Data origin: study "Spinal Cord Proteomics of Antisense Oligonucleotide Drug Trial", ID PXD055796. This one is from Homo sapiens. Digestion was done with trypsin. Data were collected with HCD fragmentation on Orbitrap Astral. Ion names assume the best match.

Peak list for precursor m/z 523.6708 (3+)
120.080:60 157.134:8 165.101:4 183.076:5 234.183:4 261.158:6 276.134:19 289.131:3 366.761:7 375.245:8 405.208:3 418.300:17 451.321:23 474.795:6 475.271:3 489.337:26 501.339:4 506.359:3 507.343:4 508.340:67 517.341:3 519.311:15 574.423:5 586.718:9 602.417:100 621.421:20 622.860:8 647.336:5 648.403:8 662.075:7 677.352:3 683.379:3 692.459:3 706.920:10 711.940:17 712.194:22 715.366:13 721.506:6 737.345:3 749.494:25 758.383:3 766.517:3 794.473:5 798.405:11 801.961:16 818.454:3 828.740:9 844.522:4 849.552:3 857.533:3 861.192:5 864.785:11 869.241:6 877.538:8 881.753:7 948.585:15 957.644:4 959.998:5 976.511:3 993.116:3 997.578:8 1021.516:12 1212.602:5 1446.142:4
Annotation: b3 (602.417) | y2 (508.340) | F immonium (120.080) | b2 (489.337) | b4 (749.494) | y1 (451.321) | y3 (621.421) | internal-FQ (276.134) | b1 (418.300) | b6 (948.585) | b5 (877.538) | internal-LF (261.158) | a3 (574.423) | y4 (692.459) | a5 (849.552)
Candidate sequences:
- (tmtpro)-LALFQAIGK(tmtpro) (99%)
PTMs: a TMTpro tag on the N-terminus and a TMTpro tag on K9
Calculated monoisotopic mass: 1567.9947 Da
Error: -2.6 ppm
Explained intensity: 55%
Bond coverage: 8 of 8
Taxon: Homo sapiens